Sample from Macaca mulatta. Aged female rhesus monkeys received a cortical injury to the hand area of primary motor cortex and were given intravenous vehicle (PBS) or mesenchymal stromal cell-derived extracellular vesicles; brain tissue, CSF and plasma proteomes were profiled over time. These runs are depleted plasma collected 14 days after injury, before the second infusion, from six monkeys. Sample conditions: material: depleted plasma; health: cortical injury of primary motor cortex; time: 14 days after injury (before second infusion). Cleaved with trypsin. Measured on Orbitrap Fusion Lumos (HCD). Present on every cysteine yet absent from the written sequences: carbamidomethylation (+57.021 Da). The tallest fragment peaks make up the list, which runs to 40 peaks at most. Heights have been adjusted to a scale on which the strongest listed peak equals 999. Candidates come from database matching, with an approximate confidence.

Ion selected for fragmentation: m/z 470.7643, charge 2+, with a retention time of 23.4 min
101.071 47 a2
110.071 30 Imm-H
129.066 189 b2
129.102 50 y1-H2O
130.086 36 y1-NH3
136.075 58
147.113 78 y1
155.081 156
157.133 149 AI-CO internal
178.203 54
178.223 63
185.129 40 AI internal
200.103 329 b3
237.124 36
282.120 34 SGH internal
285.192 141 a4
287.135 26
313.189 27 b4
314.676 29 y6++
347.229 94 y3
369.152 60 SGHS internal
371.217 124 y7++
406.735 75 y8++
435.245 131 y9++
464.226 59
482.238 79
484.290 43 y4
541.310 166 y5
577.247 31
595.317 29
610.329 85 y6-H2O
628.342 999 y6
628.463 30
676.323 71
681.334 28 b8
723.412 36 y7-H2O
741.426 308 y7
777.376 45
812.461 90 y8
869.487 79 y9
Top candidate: AGAISGHSLK, probability 99%
Modified residues: none | Monoisotopic mass: 939.5138 Da | Precursor error: +0.3 ppm | Neutral mass: 939.514 Da